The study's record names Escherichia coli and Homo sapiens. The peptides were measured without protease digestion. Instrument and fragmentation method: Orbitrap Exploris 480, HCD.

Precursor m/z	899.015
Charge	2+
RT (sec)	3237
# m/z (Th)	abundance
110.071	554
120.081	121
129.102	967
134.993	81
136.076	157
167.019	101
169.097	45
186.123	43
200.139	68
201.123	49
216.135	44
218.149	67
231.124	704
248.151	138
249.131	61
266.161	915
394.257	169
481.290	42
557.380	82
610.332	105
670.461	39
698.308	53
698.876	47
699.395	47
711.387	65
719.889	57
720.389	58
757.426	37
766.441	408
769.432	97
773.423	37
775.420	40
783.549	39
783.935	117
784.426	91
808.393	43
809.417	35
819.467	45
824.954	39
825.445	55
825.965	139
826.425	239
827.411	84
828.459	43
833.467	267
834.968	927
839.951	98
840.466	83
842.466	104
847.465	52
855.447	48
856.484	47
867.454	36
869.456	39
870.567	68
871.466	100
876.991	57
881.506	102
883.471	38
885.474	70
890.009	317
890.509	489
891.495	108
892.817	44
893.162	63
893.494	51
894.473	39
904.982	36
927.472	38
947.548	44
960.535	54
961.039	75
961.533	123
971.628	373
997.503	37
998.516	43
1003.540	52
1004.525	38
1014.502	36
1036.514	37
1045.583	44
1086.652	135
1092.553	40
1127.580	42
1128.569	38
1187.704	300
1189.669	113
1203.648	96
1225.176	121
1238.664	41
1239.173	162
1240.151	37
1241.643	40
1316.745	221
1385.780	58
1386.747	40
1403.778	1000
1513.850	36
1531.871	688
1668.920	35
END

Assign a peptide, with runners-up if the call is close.
KHKSETDTSLIRGLVL
Estimated probability: 0.99
Could also be: none

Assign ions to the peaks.
mz,ion
1403.778,y13
834.968,y15^2+
266.161,b2
1531.871,y14
110.071,Imm-H
890.509,precursor-NH3^2+
766.441,y14^2+
971.628,y9
890.009,precursor-H2O^2+
1187.704,y11
833.467,b15^2+
1316.745,y12
394.257,b3
825.965,y15-H2O^2+
248.151,b2-H2O
1086.652,y10
783.935,b14^2+
610.332,b5
557.380,y5
870.567,y8
711.387,b6
249.131,b2-NH3
1385.780,y13-H2O
201.123,internal SL
698.876,b12^2+
216.135,internal KS
808.393,b7-H2O
1127.580,b10
481.290,b4
1386.747,y13-NH3
775.420,b14-NH3^2+
824.954,b15-NH3^2+
670.461,y6
783.549,y7
757.426,y14-H2O^2+
1513.850,y14-H2O
1668.920,y15

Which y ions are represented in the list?
y5, y6, y7, y8, y9, y10, y11, y12, y13, y14 and y15.

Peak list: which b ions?
b2, b3, b4, b5, b6, b10, b12, b14 and b15.

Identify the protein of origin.
T-complex protein 1 subunit zeta (CCT6A, P40227, Homo sapiens), residues 197 to 212.

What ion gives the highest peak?
The m/z 1403.778 peak is y13, meaning the last 13 residues (SETDTSLIRGLVL), charge 1+.